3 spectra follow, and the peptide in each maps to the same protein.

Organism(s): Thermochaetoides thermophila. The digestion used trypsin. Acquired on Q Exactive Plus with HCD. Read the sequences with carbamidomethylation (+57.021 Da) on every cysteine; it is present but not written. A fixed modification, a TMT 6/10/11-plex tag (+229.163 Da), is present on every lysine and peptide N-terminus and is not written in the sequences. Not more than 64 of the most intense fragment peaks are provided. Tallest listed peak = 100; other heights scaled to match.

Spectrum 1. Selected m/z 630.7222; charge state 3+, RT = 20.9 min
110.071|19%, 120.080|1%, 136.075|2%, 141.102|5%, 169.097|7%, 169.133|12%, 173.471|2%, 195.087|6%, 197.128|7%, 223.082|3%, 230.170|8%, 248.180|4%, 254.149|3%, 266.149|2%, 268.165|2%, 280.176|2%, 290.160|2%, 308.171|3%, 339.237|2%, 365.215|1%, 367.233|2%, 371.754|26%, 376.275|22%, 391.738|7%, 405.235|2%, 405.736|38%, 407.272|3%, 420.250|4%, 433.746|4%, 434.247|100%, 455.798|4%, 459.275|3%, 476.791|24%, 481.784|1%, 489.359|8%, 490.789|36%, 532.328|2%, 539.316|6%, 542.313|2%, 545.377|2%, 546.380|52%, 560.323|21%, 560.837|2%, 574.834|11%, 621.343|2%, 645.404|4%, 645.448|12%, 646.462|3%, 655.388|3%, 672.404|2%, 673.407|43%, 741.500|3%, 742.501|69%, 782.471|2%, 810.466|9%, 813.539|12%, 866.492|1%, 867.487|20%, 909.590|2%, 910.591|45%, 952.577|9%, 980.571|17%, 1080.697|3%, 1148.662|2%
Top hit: TQTIHGLPAPVGLK (very strong)
What each peak is: b6^2+ = 434.247 | y5 = 742.501 | y3 = 546.380 | y7 = 910.591 | b4 = 673.407 | b5^2+ = 405.736 | b7^2+ = 490.789 | y5^2+ = 371.754 | y1 = 376.275 | b3 = 560.323 | b6 = 867.487 | imm H = 110.071 | b7 = 980.571 | y6 = 813.539 | y4 = 645.448 | internal PV-CO = 169.133 | b9^2+ = 574.834 | a7 = 952.577 | b5 = 810.466 | y2 = 489.359 | whole tag = 230.170 | internal PV = 197.128 | internal PA = 169.097 | internal HG = 195.087 | b8^2+ = 539.316 | internal PA-CO = 141.102 | y7^2+ = 455.798 | b2 = 459.275 | internal IHG = 308.171 | y6^2+ = 407.272 | internal PVG = 254.149 | y9 = 1080.697 | b9 = 1148.662 | b3-H2O = 542.313 | internal PAP = 266.149 | a3 = 532.328 | a5 = 782.471 | internal PVGL = 367.233 | internal GLP = 268.165 | internal PAPV = 365.215 | b7-H2O^2+ = 481.784

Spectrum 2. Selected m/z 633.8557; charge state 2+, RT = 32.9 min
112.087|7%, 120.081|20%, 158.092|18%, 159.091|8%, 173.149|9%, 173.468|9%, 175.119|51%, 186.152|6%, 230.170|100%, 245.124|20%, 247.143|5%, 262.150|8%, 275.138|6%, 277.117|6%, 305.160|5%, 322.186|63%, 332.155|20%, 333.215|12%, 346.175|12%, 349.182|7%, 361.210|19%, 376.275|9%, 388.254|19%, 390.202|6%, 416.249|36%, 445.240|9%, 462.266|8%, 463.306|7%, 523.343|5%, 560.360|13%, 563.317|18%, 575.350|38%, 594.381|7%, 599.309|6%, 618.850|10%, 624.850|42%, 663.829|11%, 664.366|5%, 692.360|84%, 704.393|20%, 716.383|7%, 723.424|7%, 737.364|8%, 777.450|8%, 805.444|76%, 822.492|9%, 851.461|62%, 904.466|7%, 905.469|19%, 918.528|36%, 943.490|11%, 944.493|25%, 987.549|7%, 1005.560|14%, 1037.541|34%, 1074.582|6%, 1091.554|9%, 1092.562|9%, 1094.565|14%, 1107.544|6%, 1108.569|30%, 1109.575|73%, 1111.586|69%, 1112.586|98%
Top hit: WFEILSSR (very strong)
What each peak is: whole tag = 230.170 | b3 = 692.360 | b4 = 805.444 | y7 = 851.461 | y1 = 175.119 | parent-H2O^2+ = 624.850 | y5 = 575.350 | b1 = 416.249 | b5 = 918.528 | y3-NH3 = 332.155 | y6 = 704.393 | y2-NH3 = 245.124 | imm F = 120.081 | a1 = 388.254 | y1-NH3 = 158.092 | b2 = 563.317 | b6 = 1005.560 | y4-NH3 = 445.240 | imm W = 159.091 | y4 = 462.266 | a4 = 777.450 | y2 = 262.150 | y3 = 349.182 | b6-H2O = 987.549 | imm R-NH3 = 112.087 | b7-H2O = 1074.582 | internal FEI = 390.202 | internal FE = 277.117 | a3 = 664.366

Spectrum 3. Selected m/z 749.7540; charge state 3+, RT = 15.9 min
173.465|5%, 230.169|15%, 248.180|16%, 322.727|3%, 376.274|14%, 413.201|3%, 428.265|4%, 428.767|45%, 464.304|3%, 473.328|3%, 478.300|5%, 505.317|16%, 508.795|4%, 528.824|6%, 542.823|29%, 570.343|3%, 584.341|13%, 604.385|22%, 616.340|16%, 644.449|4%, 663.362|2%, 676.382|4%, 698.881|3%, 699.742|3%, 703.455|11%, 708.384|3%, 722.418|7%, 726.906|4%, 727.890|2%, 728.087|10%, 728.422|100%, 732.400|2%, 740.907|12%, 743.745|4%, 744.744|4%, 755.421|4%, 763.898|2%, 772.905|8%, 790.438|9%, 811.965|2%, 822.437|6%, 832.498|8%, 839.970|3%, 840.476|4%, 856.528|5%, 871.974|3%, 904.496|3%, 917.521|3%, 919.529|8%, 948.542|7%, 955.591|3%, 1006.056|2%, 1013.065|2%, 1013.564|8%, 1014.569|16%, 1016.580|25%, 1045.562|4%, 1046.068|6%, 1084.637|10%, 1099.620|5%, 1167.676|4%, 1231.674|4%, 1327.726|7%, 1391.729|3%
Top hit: GKPDVEM(+15.99)PSEVVEK (very strong)
What each peak is: parent-CH4SO^3+ = 728.422 | b4^2+ = 428.767 | b6^2+ = 542.823 | y7 = 1016.580 | y3 = 604.385 | y2 = 505.317 | b7^2+ = 616.340 | whole tag = 230.169 | y1 = 376.274 | y4 = 703.455 | b6 = 1084.637 | b10^2+ = 772.905 | y6 = 919.529 | y5 = 832.498 | y10-CH4SO = 1327.726 | b11^2+ = 822.437 | b5^2+ = 478.300 | b4 = 856.528 | y8-CH4SO = 1099.620 | b7 = 1231.674 | b2 = 644.449 | y7^2+ = 508.795 | b7-CH4SO = 1167.676 | parent-H2O^3+ = 743.745 | b9^2+ = 708.384 | y10 = 1391.729 | b5 = 955.591 | b2^2+ = 322.727 | b12^2+ = 871.974 | internal PSEV = 413.201 | internal KPD = 570.343 | b10-H2O^2+ = 763.898

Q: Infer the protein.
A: Phosphoribosylaminoimidazole-succinocarboxamide synthase (CTHT_0064510, G0SEP7, Chaetomium thermophilum).

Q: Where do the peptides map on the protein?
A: WFEILSSR (58-65), TQTIHGLPAPVGLK (125-138), GKPDVEMPSEVVEK (263-276).

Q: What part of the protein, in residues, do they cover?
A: Residues covered: 36; residues in the protein: 302; coverage: 12%.